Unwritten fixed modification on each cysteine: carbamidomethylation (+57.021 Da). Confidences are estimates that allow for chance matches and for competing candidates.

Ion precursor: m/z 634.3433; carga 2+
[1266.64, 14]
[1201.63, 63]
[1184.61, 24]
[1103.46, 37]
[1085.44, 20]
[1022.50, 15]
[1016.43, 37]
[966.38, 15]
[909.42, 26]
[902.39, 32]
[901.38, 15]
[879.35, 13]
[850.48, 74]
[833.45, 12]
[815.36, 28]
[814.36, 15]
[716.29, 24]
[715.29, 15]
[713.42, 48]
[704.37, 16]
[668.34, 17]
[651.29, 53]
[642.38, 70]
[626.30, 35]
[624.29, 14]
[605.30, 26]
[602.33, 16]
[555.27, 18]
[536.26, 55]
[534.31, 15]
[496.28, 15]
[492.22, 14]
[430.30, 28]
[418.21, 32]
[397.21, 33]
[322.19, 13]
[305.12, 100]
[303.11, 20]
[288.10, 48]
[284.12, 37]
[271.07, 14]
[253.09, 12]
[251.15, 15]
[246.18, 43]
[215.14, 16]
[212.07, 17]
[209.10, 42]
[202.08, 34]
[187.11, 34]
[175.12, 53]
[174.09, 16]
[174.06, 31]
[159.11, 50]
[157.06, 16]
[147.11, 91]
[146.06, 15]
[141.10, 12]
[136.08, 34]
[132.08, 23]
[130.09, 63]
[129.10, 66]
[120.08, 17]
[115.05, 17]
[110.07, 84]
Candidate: NW(+3.99)IHAPDALVK (fairly confident)
Modifications: oxidation to kynurenine on W2
Calculated monoisotopic mass: 1266.6721 Da
Mass error: -0.0 ppm
Intensity explained: 47%
Bond coverage: 8 of 10
Assignments: imm(H) at 110.07, y(1)-H2O at 129.10, y(1)-NH3 at 130.09, y(1) at 147.11, y(2) at 246.18, int(APD) at 284.12, b(2)-NH3 at 288.10, b(2) at 305.12, int(IHA) at 322.19, int(PDAL) at 397.21, b(3) at 418.21, y(4) at 430.30, int(PDALV) at 496.28, b(4) at 555.27, b(5) at 626.30, y(6) at 642.38, y(7) at 713.42, y(8)-NH3 at 833.45, y(8) at 850.48, b(8) at 909.42, b(9) at 1022.50

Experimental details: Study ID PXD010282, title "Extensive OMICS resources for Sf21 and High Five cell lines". Organisms in this study: Spodoptera frugiperda and Trichoplusia ni. Recorded for this sample: strain: Sf21; material: cells; extract: tryptic peptides, high pH reversed-phase prefractionated; method: MaxQuant Andromeda peak list, HCD FTMS. Digestion of the proteins employed trypsin. Note that fragments of known charge are reported as if singly charged.